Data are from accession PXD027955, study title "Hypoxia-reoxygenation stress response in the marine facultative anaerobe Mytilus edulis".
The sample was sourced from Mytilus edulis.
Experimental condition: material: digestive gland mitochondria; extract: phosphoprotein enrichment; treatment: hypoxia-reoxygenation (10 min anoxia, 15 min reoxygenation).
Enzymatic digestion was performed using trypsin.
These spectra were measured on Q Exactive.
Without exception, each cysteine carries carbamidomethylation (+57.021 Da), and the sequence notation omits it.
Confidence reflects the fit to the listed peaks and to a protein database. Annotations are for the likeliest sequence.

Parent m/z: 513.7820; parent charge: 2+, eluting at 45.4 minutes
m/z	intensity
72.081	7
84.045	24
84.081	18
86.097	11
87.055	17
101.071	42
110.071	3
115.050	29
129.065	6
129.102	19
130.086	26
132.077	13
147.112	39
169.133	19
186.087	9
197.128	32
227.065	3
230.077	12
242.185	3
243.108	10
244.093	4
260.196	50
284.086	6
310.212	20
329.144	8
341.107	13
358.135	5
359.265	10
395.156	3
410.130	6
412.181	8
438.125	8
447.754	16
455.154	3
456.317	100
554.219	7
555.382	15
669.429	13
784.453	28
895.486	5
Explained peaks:
| m/z | ion |
|---|---|
| 72.081 | imm. V |
| 84.045 | imm. Q-17 |
| 84.081 | imm. K-17 |
| 86.097 | imm. L/I |
| 87.055 | a2 |
| 101.071 | imm. Q |
| 115.050 | b2 |
| 129.102 | y1-18 |
| 130.086 | y1-17 |
| 147.112 | y1 |
| 169.133 | internal VP-28 |
| 186.087 | internal GQ |
| 197.128 | internal VP |
| 230.077 | internal DN |
| 242.185 | y2-18 |
| 243.108 | b3 |
| 244.093 | internal QD |
| 260.196 | y2 |
| 310.212 | internal PVL |
| 329.144 | internal DNV |
| 341.107 | b4-17 |
| 358.135 | b4 |
| 359.265 | y3 |
| 447.754 | y8-18^2+ |
| 455.154 | b5-17 |
| 456.317 | y4 |
| 554.219 | b6-17 |
| 555.382 | y5 |
| 669.429 | y6 |
| 784.453 | y7 |
| 895.486 | y8-17 |
Match: GGQDNVPVLK, probability 99%
Elemental formula: C44H75N13O15 | Monoisotopic mass: 1025.5506 Da | Precursor error: -1.1 ppm | Share of listed intensity explained: 92% | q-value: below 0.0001 | Neutral mass: 1025.549 Da | Residues whose order the peaks leave open: none